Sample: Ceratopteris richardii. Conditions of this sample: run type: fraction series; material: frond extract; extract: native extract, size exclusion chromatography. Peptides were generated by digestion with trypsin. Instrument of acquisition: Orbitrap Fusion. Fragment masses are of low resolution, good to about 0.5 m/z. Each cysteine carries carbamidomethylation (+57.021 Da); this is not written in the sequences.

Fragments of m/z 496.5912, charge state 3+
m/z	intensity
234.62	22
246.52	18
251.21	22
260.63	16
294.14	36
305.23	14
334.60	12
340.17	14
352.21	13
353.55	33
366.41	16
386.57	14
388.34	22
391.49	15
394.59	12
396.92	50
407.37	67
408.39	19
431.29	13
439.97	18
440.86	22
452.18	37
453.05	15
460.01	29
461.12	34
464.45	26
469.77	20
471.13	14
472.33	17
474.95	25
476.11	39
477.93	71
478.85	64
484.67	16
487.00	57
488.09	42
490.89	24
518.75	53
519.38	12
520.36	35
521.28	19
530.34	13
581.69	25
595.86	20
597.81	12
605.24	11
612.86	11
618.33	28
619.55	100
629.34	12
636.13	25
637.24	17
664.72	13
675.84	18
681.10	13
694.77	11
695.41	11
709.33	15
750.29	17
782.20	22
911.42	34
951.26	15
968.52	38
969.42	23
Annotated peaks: 305.23 is y3 +TGK, 452.18 is y4 +F, 695.41 is y6 +NE, 782.20 is y7 +S, 911.42 is y8 +E, 968.52 is y9 +G, 484.67 is y9(2+), 597.81 is y11(2+) +II, 294.14 is b2 +RH, 407.37 is b3 +I, 520.36 is b4 +I, 353.55 is b6(2+) +GE, 518.75 is b9(2+) +SNE, 490.89 is prec-H2O(3+), 408.39 is b3 13C, 453.05 is y4 13C, 969.42 is y9 13C
Proposed sequence: RHIIGESNEFTGK (confidence 99%)
Modified residues: none | Calculated monoisotopic mass: 1486.7528 Da | Share of listed intensity explained: 30% | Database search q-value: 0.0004 | From protein: Triosephosphate isomerase, chloroplastic (KP509_11G059200, A0A8T2TTB3) | Protein positions: 160-172